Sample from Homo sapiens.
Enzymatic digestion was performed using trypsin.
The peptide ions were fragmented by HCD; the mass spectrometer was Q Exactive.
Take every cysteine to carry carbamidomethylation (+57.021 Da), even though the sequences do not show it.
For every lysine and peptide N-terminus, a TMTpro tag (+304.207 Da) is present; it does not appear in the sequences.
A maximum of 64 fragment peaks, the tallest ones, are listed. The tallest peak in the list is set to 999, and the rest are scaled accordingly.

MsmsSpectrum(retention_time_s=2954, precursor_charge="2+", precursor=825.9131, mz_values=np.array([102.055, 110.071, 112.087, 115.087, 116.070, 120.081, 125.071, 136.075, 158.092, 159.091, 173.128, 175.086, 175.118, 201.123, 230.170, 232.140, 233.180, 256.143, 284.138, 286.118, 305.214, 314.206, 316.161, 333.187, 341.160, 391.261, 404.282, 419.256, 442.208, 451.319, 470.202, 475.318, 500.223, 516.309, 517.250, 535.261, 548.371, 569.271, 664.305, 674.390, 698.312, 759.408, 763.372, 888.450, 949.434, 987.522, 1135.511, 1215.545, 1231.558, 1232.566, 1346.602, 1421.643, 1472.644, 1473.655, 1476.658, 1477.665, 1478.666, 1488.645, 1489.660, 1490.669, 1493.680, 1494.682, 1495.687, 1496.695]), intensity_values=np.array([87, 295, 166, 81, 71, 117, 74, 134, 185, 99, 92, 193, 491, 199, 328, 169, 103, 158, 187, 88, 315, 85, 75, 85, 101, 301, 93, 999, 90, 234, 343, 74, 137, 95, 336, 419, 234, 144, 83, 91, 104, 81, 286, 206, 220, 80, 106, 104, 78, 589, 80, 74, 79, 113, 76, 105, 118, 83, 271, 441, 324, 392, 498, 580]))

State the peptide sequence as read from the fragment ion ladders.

The precursor at m/z 825.9131 with charge 2+ has a neutral mass of 1649.812 Da.

y-ion series, C-terminus onward, starting at 19.018 (water plus a proton):
y1 175.118: +156.100 = R
y2 232.140: +57.022 = G
y3 333.187: +101.047 = T
y? 535.261: +202.074 = possibly A + M, or D + S (order not shown)
y? 664.305: +129.044 = E
y? 763.372: +99.067 = V
y? 949.434: +186.062 = possibly W, or A + D, or E + G (order not shown)
y? 1135.511: +186.077 = W
y? 1232.566: +97.055 = P
What remains between the final y ion and the whole peptide (MH+)? 418.25 = N with the terminal +304.21

The b-ion series, read from the N-terminus, with a start of 1.007 (one proton):
b1 419.256: +418.249 = N with the terminal +304.21
b2 516.309: +97.053 = P
b4 759.408: +243.099 = possibly D + Q, or E + N, or G + W (order not shown)
b5 888.450: +129.042 = E
b6 987.522: +99.072 = V

b 759.408 plus y 949.434 differs from the neutral mass plus two protons by 57.02 = G

From these steps alone: NPWGEVE[202.074 Da]TGR.

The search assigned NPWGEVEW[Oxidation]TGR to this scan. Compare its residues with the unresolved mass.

W[Oxidation] accounts for the 202.074 gap (calc. 202.074).
The whole peptide comes to 1649.812 Da, against 1649.812 measured.

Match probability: 90%
Labelled peaks:
419.256	b1
1232.566	y10
175.118	y1
535.261	y4
470.202	internal PWGE
517.250	y4-H2O
305.214	cleaved tag
391.261	a1
763.372	y6
949.434	y8
888.450	b5
284.138	internal PW
158.092	y1-NH3
232.140	y2
112.087	immonium R-NH3
256.143	internal PW-CO
569.271	internal PWGEV
1135.511	y9
1215.545	y10-NH3
698.312	internal PWGEVE
341.160	internal PWG
159.091	immonium W
516.309	b2
674.390	a3
102.055	immonium E
333.187	y3
664.305	y5
759.408	b4
987.522	b6
316.161	y3-NH3